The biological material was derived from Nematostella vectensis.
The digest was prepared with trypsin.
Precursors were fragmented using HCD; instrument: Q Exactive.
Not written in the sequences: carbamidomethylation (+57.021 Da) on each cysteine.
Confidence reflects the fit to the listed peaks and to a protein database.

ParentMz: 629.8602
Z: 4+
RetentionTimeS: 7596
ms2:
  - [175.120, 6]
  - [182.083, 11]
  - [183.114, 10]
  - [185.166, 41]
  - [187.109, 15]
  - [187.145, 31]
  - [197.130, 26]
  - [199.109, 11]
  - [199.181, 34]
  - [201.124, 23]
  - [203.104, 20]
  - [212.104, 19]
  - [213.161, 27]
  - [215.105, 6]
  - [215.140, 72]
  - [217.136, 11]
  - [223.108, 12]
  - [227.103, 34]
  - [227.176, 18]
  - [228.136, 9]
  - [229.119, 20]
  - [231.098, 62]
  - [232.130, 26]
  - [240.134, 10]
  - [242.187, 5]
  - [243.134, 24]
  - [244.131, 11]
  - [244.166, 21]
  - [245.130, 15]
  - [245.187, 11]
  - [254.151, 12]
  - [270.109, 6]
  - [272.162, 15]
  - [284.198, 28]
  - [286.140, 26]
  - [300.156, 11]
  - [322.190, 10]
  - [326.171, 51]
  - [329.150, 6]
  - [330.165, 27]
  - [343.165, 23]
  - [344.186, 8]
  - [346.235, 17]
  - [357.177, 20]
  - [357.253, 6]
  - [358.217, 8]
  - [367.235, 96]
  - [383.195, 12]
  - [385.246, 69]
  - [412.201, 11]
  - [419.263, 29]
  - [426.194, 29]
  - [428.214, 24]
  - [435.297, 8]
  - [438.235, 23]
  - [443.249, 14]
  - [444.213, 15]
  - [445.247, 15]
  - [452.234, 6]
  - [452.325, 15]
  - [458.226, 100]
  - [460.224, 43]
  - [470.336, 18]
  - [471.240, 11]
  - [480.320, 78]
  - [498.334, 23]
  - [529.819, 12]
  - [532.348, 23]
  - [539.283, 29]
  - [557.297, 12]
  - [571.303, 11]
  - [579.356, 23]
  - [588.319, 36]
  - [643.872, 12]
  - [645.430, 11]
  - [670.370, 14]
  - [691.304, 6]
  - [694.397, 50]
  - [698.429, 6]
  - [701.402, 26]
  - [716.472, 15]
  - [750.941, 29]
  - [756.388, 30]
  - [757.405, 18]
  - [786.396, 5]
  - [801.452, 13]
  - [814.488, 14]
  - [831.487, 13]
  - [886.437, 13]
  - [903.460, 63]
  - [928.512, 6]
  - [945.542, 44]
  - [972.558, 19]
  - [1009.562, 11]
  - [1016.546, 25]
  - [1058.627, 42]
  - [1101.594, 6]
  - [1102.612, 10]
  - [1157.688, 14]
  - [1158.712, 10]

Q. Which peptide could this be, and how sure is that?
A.
* VLEKGDNFLITEVLNDALLGSKK, probability 99%

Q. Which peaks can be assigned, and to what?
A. a2 at 185.166, b2 at 213.161, int(LLG) at 284.198, int(DAL) at 300.156, int(ITE-H2O) at 326.171, int(TEV) at 330.165, int(LND) at 343.165, int(ITE) at 344.186, y4 at 419.263, int(ITEV) at 443.249, b8++ at 452.234, y10++ at 529.819, y5 at 532.348, y11++ at 579.356, y12++ at 643.872, y6 at 645.430, y13++ at 694.397, y7 at 716.472, y14++ at 750.941, b7 at 756.388, b8-NH3 at 886.437, b8 at 903.460, y9-NH3 at 928.512, y9 at 945.542, b9 at 1016.546, y10 at 1058.627, y11 at 1157.688